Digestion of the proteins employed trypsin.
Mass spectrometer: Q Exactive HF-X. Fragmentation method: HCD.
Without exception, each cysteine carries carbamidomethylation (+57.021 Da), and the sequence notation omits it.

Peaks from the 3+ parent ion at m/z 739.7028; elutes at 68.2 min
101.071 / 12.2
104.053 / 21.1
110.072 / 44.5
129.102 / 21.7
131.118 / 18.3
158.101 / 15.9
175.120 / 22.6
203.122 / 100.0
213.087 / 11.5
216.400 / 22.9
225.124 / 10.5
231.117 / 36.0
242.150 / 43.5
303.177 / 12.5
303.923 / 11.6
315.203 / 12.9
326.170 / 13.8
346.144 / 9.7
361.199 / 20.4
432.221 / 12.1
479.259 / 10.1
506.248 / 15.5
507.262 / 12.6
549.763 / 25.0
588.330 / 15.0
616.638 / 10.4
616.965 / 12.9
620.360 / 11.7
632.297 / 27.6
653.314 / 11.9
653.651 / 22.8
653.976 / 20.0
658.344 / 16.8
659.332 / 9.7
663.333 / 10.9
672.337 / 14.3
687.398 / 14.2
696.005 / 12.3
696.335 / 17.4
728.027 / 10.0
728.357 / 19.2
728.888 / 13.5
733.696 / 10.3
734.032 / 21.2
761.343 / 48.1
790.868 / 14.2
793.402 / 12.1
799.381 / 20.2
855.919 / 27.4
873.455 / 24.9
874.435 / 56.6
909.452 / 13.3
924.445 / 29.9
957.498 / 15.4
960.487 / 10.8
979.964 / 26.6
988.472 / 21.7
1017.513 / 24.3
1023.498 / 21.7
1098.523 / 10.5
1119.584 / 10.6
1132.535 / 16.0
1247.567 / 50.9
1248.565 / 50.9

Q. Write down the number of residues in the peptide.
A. It has 19 residues.

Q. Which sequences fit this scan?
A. LQQHIQELESHLEAEEGAR
Match confidence: high, 99%

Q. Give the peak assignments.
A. 874.435 y8 | 761.343 y7 | 110.072 imm. H | 242.150 b2 | 924.445 y16^2+ | 632.297 y6 | 855.919 y15^2+ | 979.964 y17-NH3^2+ | 549.763 y10^2+ | 175.120 y1 | 988.472 y17^2+ | 734.032 precursor-NH3^3+ | 799.381 y14^2+ | 506.248 y9^2+ | 672.337 b11^2+ | 790.868 y14-NH3^2+ | 728.888 b12^2+ | 507.262 b4 | 303.177 y3 | 101.071 imm. Q | 793.402 b13^2+ | 432.221 y4 | 620.360 b5 | 663.333 b11-H2O^2+ | 1119.584 b9 | 1098.523 y10 | 225.124 b2-NH3 | 616.638 y16^3+ | 733.696 precursor-H2O^3+